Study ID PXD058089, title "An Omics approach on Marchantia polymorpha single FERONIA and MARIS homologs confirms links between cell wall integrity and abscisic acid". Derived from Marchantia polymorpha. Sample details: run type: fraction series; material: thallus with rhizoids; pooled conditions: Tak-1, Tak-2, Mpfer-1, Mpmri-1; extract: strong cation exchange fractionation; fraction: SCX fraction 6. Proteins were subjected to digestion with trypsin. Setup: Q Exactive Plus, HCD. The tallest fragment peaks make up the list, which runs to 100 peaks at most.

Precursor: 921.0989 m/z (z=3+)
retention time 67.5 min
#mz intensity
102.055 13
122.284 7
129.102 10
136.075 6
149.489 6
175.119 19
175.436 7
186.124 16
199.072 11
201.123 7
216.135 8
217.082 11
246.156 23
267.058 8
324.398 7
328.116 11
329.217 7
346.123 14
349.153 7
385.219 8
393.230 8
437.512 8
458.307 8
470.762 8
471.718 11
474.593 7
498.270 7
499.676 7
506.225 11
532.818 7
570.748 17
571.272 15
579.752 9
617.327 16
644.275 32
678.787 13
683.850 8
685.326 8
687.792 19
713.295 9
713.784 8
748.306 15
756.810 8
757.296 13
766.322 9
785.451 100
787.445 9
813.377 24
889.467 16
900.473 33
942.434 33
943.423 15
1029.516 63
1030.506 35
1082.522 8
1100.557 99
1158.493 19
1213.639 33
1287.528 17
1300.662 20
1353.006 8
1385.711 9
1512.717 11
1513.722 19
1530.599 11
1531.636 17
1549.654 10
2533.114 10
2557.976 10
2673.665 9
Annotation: {"y(1) +R": 175.119, "y(2) +A": 246.156, "y(4) +VI": 458.307, "y(7) +PTE": 785.451, "y(7)²⁺": 393.230, "y(8) +D": 900.473, "y(9) +E": 1029.516, "y(10) +A": 1100.557, "y(11) +I": 1213.639, "y(12) +S": 1300.662, "b(3) +RVE": 385.219, "b(7)": 685.326, "b(8) +Q": 813.377, "b(9) +E": 942.434, "b(9)²⁺": 471.718, "b(11) +SE": 1158.493, "b(11)²⁺": 579.752, "b(12) +E": 1287.528, "b(12)²⁺": 644.275, "b(13)²⁺ +S": 687.792, "b(10)-H2O²⁺": 506.225, "b(11)-H2O²⁺": 570.748, "b(13)-H2O²⁺": 678.787, "b(15)-NH3": 1531.636, "b(15)-NH3²⁺": 766.322, "int. ES-H2O": 199.072, "int. SI": 201.123, "int. ES": 217.082, "int. ESE-H2O": 328.116, "int. ESE": 346.123, "immonium E": 102.055}
Assignment: RVEADGGQESEESSSIAEDPTEVIAR, 99%
Modifications: none
Explained intensity: 64%
Bond coverage: 16 of 25
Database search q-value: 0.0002
Residues whose order the peaks leave open: R1-E3, A4-G7, S10-E11, P20-E22, V23-I24